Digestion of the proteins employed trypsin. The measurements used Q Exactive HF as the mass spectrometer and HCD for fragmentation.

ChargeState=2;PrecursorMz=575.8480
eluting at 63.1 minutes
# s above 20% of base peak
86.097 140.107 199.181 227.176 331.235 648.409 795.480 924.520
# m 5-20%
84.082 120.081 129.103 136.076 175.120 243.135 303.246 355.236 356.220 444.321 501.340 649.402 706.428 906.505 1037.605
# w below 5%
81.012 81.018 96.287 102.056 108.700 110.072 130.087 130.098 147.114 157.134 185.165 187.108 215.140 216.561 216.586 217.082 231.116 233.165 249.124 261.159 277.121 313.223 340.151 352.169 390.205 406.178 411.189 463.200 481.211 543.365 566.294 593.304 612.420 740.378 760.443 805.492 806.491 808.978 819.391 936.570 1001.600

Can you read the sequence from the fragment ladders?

Precursor neutral mass is 1149.681 Da (m/z 575.8480, charge state 2+).

With water plus a proton (19.018) as the starting point, the y ladder from the C-terminus reads:
y1 147.114: +128.096 = K
y ion 331.235: +184.121 = a gap that could be A + L/I
y ion 444.321: +113.086 = L/I
y ion 501.340: +57.019 = G
y ion 648.409: +147.069 = F
y ion 795.480: +147.071 = F
y ion 924.520: +129.040 = E
y ion 1037.605: +113.085 = L/I
Subtracting the last y ion from MH+: 113.08 = L/I

b series, reading in from the N-terminus, initial value a proton (1.007):
b2 227.176: +226.169 = tentatively L/I + L/I
b3 356.220: +129.044 = E

Result: LLEFFGL<184.121>K, incomplete where a mass is shown. L = Leu or Ile.

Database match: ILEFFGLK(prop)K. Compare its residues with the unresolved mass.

184.121 = K(prop) (calculated 184.121)
The whole peptide comes to 1149.680 Da, against 1149.681 measured.

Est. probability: 90%
Explained peaks: 147.114 = y1 +K, 331.235 = y2 +K(prop), 444.321 = y3 +L, 501.340 = y4 +G, 648.409 = y5 +F, 795.480 = y6 +F, 924.520 = y7 +E, 1037.605 = y8 +L, 227.176 = b2 +IL, 356.220 = b3 +E, 129.103 = y1-H2O, 130.087 = y1-NH3, 313.223 = y2-H2O, 906.505 = y7-H2O, 199.181 = a2, 215.140 = int LE-CO, 243.135 = int LE, 249.124 = int EF-CO, 277.121 = int EF, 352.169 = int FFG, 355.236 = int GLK(prop), 390.205 = int LEF, 481.211 = int EFFG, 84.082 = imm(K-NH3), 86.097 = imm(L/I), 102.056 = imm(E), 120.081 = imm(F)